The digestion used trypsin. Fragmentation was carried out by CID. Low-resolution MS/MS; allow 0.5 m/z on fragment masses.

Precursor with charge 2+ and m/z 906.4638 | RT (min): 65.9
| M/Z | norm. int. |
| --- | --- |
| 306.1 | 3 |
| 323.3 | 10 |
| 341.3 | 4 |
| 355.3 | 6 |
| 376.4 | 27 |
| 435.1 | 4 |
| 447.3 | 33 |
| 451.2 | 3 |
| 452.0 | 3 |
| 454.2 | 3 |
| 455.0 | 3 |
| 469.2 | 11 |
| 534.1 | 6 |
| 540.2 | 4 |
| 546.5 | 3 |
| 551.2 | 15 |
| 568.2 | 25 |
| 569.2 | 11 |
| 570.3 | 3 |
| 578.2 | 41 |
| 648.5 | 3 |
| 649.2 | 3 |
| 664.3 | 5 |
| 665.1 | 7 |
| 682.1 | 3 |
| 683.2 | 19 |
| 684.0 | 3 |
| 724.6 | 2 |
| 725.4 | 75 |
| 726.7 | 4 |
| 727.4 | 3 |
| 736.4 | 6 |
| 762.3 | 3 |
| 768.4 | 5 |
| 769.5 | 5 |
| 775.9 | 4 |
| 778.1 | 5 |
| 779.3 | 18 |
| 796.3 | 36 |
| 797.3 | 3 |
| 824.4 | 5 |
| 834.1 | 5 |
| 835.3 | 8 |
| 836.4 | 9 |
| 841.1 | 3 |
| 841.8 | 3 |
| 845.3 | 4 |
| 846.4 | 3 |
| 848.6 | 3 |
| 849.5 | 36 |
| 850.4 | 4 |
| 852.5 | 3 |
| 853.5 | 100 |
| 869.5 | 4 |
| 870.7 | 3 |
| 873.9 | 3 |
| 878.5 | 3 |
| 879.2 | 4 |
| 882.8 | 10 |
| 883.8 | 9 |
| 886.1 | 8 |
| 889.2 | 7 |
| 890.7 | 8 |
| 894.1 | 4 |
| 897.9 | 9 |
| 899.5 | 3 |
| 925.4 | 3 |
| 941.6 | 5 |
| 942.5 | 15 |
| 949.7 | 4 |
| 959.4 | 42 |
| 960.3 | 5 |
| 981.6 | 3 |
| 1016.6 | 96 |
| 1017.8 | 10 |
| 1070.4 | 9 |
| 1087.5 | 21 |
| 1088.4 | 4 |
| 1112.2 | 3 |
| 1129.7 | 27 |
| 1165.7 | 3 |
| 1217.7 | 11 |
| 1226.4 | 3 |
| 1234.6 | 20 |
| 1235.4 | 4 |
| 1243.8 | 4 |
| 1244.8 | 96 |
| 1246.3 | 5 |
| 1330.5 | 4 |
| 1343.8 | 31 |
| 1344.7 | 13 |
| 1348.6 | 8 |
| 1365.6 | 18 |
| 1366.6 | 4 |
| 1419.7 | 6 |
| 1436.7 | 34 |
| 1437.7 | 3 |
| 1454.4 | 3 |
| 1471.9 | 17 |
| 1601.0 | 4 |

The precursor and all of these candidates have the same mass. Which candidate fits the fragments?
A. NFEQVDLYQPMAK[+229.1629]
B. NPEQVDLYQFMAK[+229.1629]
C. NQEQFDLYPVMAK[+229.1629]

Answer: B
The matched b and y ions number 10 for A, 23 for B and 10 for C.

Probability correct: 99%
Assignments: 376.4 [y1], 447.3 [y2], 578.2 [y3], 725.4 [y4], 853.5 [y5], 1016.6 [y6], 1129.7 [y7], 1244.8 [y8], 1343.8 [y9], 1471.9 [y10], 849.5 [y12^2+], 341.3 [b3], 469.2 [b4], 568.2 [b5], 683.2 [b6], 796.3 [b7], 959.4 [b8], 1087.5 [b9], 1234.6 [b10], 1365.6 [b11], 1436.7 [b12], 835.3 [y5-H2O], 836.4 [y5-NH3], 323.3 [b3-H2O], 451.2 [b4-H2O], 551.2 [b5-NH3], 779.3 [b7-NH3], 941.6 [b8-H2O], 942.5 [b8-NH3], 1070.4 [b9-NH3], 1217.7 [b10-NH3], 1348.6 [b11-NH3], 1419.7 [b12-NH3], 540.2 [a5], 768.4 [a7], 569.2 [b5 13C], 797.3 [b7 13C], 960.3 [b8 13C], 1017.8 [y6 13C], 1088.4 [b9 13C], 1235.4 [b10 13C], 1344.7 [y9 13C], 1366.6 [b11 13C], 1437.7 [b12 13C]